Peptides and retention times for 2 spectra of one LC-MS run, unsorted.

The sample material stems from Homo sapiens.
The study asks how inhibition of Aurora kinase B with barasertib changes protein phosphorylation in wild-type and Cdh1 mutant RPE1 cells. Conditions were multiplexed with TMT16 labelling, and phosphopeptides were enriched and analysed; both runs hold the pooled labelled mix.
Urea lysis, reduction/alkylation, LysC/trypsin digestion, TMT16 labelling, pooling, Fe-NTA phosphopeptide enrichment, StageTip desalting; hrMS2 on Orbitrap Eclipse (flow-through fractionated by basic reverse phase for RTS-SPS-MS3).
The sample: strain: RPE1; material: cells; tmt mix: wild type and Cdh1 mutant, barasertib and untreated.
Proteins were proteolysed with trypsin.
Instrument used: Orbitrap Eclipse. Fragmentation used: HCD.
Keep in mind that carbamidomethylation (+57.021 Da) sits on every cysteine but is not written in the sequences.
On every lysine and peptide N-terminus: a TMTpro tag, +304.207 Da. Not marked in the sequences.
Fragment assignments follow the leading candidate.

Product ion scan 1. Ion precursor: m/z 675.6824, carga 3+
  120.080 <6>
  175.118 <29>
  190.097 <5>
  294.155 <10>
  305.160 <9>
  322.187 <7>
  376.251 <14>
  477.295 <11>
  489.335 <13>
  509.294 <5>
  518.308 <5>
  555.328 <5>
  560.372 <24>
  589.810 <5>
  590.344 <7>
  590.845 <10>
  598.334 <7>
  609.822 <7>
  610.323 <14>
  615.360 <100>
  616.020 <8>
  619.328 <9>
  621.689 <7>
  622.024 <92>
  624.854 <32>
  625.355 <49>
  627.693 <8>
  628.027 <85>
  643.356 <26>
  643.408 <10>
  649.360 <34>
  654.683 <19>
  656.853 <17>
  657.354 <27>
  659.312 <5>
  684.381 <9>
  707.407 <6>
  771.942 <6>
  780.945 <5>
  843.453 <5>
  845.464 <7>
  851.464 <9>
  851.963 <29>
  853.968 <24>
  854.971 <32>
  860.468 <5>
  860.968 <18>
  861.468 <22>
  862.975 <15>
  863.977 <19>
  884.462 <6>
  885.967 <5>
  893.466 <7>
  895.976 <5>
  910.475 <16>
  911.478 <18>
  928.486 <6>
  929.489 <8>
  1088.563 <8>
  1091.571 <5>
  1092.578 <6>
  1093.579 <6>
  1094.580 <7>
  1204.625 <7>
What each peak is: 175.118 is y1, 322.187 is y2, 518.308 is y4, 615.360 is y5, 376.251 is b1, 489.335 is b2, 560.372 is b3, 707.407 is b4, 509.294 is b7(2+), 305.160 is y2-NH3, 598.334 is y5-NH3, 684.381 is y6-H3PO4, 910.475 is y8-H3PO4, 643.408 is b4-CH4SO, 656.853 is b10-H3PO4(2+), 120.080 is imm(F), 657.354 is b10-H3PO4(2+) iso1, 911.478 is y8-H3PO4 iso1
Peptide call: ALAM(ox)PGRPES(ph)PPVFR [confident]
Elution time: 43.5 minutes

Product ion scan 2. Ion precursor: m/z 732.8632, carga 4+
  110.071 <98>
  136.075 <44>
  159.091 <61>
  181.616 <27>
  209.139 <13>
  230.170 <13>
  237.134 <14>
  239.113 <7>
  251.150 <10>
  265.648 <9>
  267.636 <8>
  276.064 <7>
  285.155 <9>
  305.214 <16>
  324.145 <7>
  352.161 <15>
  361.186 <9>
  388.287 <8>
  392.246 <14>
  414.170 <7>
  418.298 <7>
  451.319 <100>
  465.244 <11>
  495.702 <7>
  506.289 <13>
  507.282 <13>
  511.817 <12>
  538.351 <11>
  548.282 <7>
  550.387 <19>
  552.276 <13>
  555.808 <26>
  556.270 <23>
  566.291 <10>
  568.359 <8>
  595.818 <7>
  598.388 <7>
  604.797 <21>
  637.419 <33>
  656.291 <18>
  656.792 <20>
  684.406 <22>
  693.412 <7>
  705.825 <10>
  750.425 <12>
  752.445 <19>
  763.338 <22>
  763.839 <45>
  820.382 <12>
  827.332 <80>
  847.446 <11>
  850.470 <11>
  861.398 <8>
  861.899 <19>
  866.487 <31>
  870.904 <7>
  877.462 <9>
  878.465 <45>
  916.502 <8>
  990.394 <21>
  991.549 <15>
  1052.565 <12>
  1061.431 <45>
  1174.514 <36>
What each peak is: 451.319 is y1, 550.387 is y2, 637.419 is y3, 752.445 is y4, 866.487 is y5, 1052.565 is y6, 392.246 is b1, 552.276 is b2, 827.332 is b4, 990.394 is b5, 1061.431 is b6, 1174.514 is b7, 656.291 is b8(2+), 705.825 is b9(2+), 763.338 is b10(2+), 861.398 is b12-H2O(2+), 209.139 is internal HV-CO, 237.134 is internal HV, 239.113 is internal TH, 251.150 is internal LH, 276.064 is internal CD, 324.145 is internal HW, 352.161 is internal HVD, 465.244 is internal LHVD, 110.071 is imm(H), 136.075 is imm(Y), 159.091 is imm(W), 305.214 is cleaved tag, 656.792 is b8(2+) iso1
Peptide call: SCCDYALHVDITHWNDSVK [confident]
Elution time: 67.5 minutes